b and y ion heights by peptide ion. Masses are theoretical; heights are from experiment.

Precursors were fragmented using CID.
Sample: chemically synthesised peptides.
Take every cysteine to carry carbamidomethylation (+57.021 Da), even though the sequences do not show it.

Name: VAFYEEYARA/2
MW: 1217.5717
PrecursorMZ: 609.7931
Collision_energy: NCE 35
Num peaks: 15
246.156 9 y2
317.193 8 y3
318.181 14 b3
480.257 30 y4
481.245 11 b4
524.740 74 y8^2+
560.259 5 y9^2+
565.269 100 b9^2+
738.342 45 y6
739.330 19 b6
901.405 37 y7
902.393 19 b7
973.430 9 b8
1048.473 34 y8
1119.510 5 y9

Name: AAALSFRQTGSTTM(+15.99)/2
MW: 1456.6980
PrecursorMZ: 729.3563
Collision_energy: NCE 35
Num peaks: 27
267.101 32 y2
327.203 5 b4
359.206 6 b7^2+
368.149 23 y3
414.235 5 b5
455.181 16 y4
512.202 47 y5
561.303 6 b6
566.259 7 y10^2+
596.309 6 b12^2+
613.250 44 y6
622.801 31 y11^2+
646.833 22 b13^2+
658.319 36 y12^2+
693.838 23 y13^2+
717.404 23 b7
741.308 10 y7
845.463 46 b8
897.409 27 y8
946.510 100 b9
1003.532 63 b10
1044.478 24 y9
1090.564 53 b11
1131.510 41 y10
1191.612 66 b12
1244.594 5 y11
1292.659 50 b13

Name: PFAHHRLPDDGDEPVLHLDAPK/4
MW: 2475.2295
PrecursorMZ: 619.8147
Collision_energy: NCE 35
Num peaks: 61
227.116 2 b4^2+
244.166 5 y2
245.128 6 b2
272.160 2 y5^2+
298.180 2 y8^3+
315.203 15 y3
316.166 6 b3
319.512 1 b8^3+
340.690 9 y6^2+
357.854 1 b9^3+
373.696 4 b6^2+
396.197 2 b10^3+
397.232 11 y7^2+
415.204 2 b11^3+
430.230 15 y4
430.894 2 y12^3+
446.766 2 y8^2+
453.224 9 b4
469.237 2 y13^3+
478.764 2 b8^2+
495.293 28 y9^2+
496.560 12 b13^3+
507.579 2 y14^3+
528.911 9 b14^3+
536.278 20 b9^2+
539.930 8 y15^3+
543.314 23 y5
559.814 14 y10^2+
561.934 9 b15^3+
577.625 15 y16^3+
590.283 9 b5
593.791 28 b10^2+
599.629 7 b16^3+
629.658 5 y17^3+
645.838 24 y12^2+
675.345 27 y18^3+
679.815 34 b12^2+
680.373 58 y6
683.010 11 b18^3+
703.352 15 y13^2+
721.352 96 b19^3+
744.337 49 b13^2+
745.031 100 b20^3+
746.385 13 b6
760.865 6 y14^2+
777.382 13 b21^3+
792.863 9 b14^2+
793.457 32 y7
809.391 11 y15^2+
842.397 60 b15^2+
859.469 5 b7
865.933 5 y16^2+
892.525 4 y8
898.939 42 b16^2+
943.984 2 y17^2+
967.469 3 b17^2+
989.578 6 y9
1012.513 3 y18^2+
1117.043 2 b20^2+
1118.620 1 y10
1186.575 1 b10

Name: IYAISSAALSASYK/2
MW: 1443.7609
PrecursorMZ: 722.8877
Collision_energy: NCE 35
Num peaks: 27
277.155 19 b2
310.176 5 y2
348.192 31 b3
397.208 18 y3
461.276 14 b4
468.245 25 y4
548.308 7 b5
549.295 2 y11^2+
555.277 47 y5
584.814 3 y12^2+
635.340 7 b6
666.346 7 y13^2+
668.361 28 y6
706.377 18 b7
739.398 40 y7
777.414 14 b8
810.436 29 y8
890.498 23 b9
897.468 40 y9
977.530 12 b10
984.500 100 y10
1048.567 5 b11
1097.584 27 y11
1135.599 5 b12
1168.621 46 y12
1298.663 3 b13
1331.684 2 y13

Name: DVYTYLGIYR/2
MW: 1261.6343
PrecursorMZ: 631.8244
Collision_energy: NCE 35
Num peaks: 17
215.103 12 b2
338.182 36 y2
378.166 14 b3
451.266 22 y3
479.214 21 b4
508.288 100 y4
524.777 68 y8^2+
574.311 2 y9^2+
621.372 54 y5
642.277 6 b5
755.361 58 b6
784.435 37 y6
812.383 16 b7
885.483 48 y7
925.467 23 b8
1048.546 57 y8
1088.530 6 b9

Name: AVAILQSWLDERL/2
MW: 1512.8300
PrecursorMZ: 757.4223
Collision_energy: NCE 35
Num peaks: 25
242.150 10 b3
288.203 12 y2
355.234 26 b4
417.246 22 y3
468.318 23 b5
523.767 2 y8^2+
532.273 58 y4
580.309 6 y9^2+
596.377 25 b6
636.851 8 y10^2+
645.357 44 y5
672.370 11 y11^2+
683.409 32 b7
691.875 100 b12^2+
721.904 6 y12^2+
831.436 37 y6
869.488 19 b8
918.468 75 y7
982.572 34 b9
1046.526 51 y8
1097.599 15 b10
1159.611 45 y9
1226.642 14 b11
1272.695 7 y10
1343.732 4 y11

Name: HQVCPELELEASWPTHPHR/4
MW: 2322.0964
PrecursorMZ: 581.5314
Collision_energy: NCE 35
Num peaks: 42
175.119 1 y1
248.802 1 y6^3+
273.648 1 y4^2+
311.642 2 b5^2+
324.172 2 y5^2+
339.839 1 y8^3+
365.193 2 b3
372.699 10 y6^2+
376.163 9 b6^2+
406.532 3 y10^3+
409.231 2 y3
432.705 13 b7^2+
444.227 19 y11^3+
465.738 35 y7^2+
487.241 4 y12^3+
497.227 44 b8^2+
509.254 54 y8^2+
525.224 27 b4
544.773 50 y9^2+
546.290 5 y4
553.769 41 b9^2+
567.950 2 y14^3+
600.301 16 y15^3+
609.294 100 y10^2+
618.290 34 b10^2+
622.277 2 b5
647.337 2 y5
653.808 30 b11^2+
665.836 48 y11^2+
686.667 1 y17^3+
697.324 20 b12^2+
717.002 2 b18^3+
729.353 3 y18^3+
730.357 43 y12^2+
744.390 3 y6
751.319 19 b6
786.900 17 y13^2+
790.364 3 b13^2+
851.421 1 y14^2+
864.403 7 b7
899.947 2 y15^2+
993.446 18 b8

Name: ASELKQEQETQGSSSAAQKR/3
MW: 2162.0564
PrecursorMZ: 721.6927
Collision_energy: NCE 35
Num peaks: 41
287.177 2 y5^2+
288.119 11 b3
303.214 6 y2
330.693 4 y6^2+
374.209 11 y7^2+
401.203 12 b4
417.725 8 y8^2+
431.272 11 y3
446.236 16 y9^2+
502.310 32 y4
510.265 8 y10^2+
522.254 7 b9^2+
529.298 10 b5
560.789 30 y11^2+
572.778 10 b10^2+
573.347 31 y5
625.310 8 y12^2+
636.807 10 b11^2+
657.357 17 b6
660.379 39 y6
665.318 19 b12^2+
689.339 29 y13^2+
708.834 4 b13^2+
747.411 34 y7
753.861 25 y14^2+
786.399 18 b7
817.890 57 y15^2+
834.443 30 y8
881.938 70 y16^2+
891.464 100 y9
914.458 18 b8
938.480 27 y17^2+
1003.001 11 y18^2+
1019.523 20 y10
1043.500 17 b9
1046.517 2 y19^2+
1120.571 9 y11
1144.548 9 b10
1249.613 2 y12
1272.607 7 b11
1416.660 2 b13

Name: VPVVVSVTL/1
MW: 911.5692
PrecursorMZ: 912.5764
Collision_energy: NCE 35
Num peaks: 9
296.197 33 b3
395.265 100 b4
494.334 61 b5
518.318 6 y5
581.366 46 b6
617.387 13 y6
680.434 85 b7
716.455 6 y7
781.482 87 b8